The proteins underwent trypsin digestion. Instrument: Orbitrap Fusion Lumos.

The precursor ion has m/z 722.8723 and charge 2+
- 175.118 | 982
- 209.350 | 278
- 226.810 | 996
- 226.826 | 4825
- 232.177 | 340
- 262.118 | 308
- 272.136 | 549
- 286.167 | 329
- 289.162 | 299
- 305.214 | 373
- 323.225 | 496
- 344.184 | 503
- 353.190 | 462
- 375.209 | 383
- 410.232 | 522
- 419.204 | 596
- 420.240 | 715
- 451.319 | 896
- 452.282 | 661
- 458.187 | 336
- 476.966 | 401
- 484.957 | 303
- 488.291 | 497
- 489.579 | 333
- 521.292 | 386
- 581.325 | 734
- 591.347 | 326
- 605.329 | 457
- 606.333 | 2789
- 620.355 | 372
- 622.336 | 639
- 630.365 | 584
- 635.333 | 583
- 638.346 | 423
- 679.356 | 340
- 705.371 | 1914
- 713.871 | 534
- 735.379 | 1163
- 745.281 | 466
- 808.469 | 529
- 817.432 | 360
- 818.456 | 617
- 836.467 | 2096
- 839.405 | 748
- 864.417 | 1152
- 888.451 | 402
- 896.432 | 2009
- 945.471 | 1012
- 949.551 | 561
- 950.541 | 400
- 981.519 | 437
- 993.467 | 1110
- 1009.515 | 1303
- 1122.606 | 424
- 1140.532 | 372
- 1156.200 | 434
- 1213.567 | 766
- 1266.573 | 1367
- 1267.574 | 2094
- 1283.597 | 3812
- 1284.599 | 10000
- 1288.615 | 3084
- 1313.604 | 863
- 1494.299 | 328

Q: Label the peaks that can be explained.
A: 175.118 y1 +R; 289.162 y2 +N; 606.333 y5 +GIF; 735.379 y6 +E; 864.417 y7 +E; 993.467 y8 +E; 452.282 b1 +(+304.21)-F; 581.325 b2 +E; 839.405 b4 +EE; 896.432 b5 +G; 1009.515 b6 +I; 272.136 y2-NH3; 419.204 y3-NH3; 981.519 a6; 713.871 p-H2O(2+); 305.214 tag ion

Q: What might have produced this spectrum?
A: {"(+304.21)-FEEEGIFNR": "firm"}

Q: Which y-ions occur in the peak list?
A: y1, y2, y5, y6, y7 and y8.